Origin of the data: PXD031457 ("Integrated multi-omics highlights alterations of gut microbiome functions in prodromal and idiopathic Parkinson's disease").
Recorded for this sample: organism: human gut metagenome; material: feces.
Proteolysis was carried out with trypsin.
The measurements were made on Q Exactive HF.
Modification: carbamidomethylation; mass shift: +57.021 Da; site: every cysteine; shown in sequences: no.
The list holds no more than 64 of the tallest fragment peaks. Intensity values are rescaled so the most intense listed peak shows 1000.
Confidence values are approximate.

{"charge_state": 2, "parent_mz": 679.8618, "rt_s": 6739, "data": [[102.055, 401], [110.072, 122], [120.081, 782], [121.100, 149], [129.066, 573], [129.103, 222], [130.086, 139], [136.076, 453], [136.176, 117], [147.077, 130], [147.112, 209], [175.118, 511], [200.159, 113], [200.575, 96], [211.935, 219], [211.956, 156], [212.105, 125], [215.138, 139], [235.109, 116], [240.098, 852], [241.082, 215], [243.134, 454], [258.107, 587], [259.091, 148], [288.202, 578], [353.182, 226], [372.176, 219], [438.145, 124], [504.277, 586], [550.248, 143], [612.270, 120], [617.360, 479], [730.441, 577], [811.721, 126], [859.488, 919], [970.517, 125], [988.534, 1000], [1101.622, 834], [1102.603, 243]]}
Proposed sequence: EQLEELLSELR - 0.99
Chemical formula: C58H99N15O22 | Calculated monoisotopic mass: 1357.7089 Da
Peak labels:
| m/z | ion |
|---|---|
| 102.055 | a_1 |
| 175.118 | y_1 |
| 215.138 | int(LE-CO) |
| 240.098 | b_2-H2O |
| 241.082 | b_2-NH3 |
| 243.134 | int(LE) |
| 258.107 | b_2 |
| 259.091 | int(EE) |
| 288.202 | y_2 |
| 353.182 | b_3-H2O |
| 372.176 | int(LEE) |
| 504.277 | y_4 |
| 617.360 | y_5 |
| 730.441 | y_6 |
| 859.488 | y_7 |
| 970.517 | y_8-H2O |
| 988.534 | y_8 |
| 1101.622 | y_9 |